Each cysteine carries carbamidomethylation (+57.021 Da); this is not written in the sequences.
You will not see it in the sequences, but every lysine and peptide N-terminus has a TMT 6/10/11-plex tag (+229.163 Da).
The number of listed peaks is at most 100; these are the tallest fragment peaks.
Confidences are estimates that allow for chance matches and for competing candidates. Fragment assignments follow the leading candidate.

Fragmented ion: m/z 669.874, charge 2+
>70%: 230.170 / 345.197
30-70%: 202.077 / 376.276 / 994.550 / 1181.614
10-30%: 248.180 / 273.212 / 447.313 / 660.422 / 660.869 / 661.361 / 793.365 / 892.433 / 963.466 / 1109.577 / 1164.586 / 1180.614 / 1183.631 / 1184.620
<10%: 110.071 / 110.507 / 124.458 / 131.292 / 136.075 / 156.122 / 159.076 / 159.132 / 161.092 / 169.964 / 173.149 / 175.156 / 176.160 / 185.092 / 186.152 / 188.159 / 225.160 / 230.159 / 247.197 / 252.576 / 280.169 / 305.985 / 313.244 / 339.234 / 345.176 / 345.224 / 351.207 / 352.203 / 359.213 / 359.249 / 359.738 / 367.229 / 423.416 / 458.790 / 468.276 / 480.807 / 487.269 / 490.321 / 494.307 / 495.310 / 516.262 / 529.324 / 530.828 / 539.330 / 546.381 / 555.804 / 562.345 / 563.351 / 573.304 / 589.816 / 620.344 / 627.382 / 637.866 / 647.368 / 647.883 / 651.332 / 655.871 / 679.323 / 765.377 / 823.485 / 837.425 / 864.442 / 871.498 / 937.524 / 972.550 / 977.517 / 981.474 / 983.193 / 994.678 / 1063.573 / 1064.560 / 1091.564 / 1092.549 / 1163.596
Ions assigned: 376.28 is y1 +K, 447.31 is y2 +A, 546.38 is y3 +V, 660.42 is y4 +N, 823.49 is y5 +Y, 937.52 is y6 +N, 994.55 is y7 +G, 345.20 is b1 +N(+0.98), 516.26 is b3 +GN, 679.32 is b4 +Y, 793.37 is b5 +N, 892.43 is b6 +V, 963.47 is b7 +A, 359.25 is y1-NH3, 977.52 is y7-NH3, 651.33 is a4, 864.44 is a6, 660.87 is precursor-H2O 2+, 661.36 is precursor-NH3 2+, 136.08 is imm Y, 230.17 is cleaved tag
First choice: N(+0.98)GNYNVAK (secure)
Monoisotopic mass: 1337.7345 Da
Bond coverage: 7 of 7
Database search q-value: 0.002
Protein match: Outer membrane lipoprotein carrier protein LolA (EU348_12885, A0A411DNT0)
Residues: 142-149

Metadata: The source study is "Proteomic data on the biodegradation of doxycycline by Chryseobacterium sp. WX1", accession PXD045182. The origin of the sample is Chryseobacterium sp. P567. Sample conditions: strain: WX1; material: cells; time: 24 h; medium: doxycycline degradation medium. Digestion of the proteins employed trypsin. How were the spectra acquired? On Orbitrap Exploris 480, using HCD.